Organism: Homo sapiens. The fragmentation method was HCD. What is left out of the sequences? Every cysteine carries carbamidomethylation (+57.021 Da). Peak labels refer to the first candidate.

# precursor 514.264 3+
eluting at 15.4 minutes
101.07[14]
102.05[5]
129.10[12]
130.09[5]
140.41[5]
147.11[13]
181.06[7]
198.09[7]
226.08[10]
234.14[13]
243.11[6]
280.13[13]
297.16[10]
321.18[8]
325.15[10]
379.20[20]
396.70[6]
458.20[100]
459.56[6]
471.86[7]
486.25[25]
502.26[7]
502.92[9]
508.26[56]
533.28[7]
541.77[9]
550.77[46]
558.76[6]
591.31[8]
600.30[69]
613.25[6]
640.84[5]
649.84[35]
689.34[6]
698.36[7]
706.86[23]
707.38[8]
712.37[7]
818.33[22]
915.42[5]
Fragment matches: 600.30 [y10 2+]; 508.26 [precursor-H2O 3+]; 550.77 [y9 2+]; 649.84 [y11 2+]; 486.25 [y8 2+]; 706.86 [y12 2+]; 101.07 [a1]; 147.11 [y1]; 234.14 [y2]; 129.10 [y1-H2O]; 325.15 [b3-NH3]; 226.08 [b2-NH3]; 541.77 [y9-H2O 2+]; 321.18 [y3]; 591.31 [y10-H2O 2+]; 698.36 [y12-NH3 2+]; 533.28 [b9-H2O 2+]; 243.11 [b2]; 130.09 [y1-NH3]; 640.84 [y11-H2O 2+]; 102.05 [immonium E]
Peptide call: QNVVEVREEHSSK (0.99)
Mods: none
Chemical formula: C63H105N21O24
Calculated monoisotopic mass: 1539.7641 Da
Matched intensity: 60%
Bond coverage: 8 of 12
Protein: Semenogelin-1 (SEMG1, P04279)
Position in protein: 221-233
Taxon: Homo sapiens
Precursor neutral mass: 1539.770 Da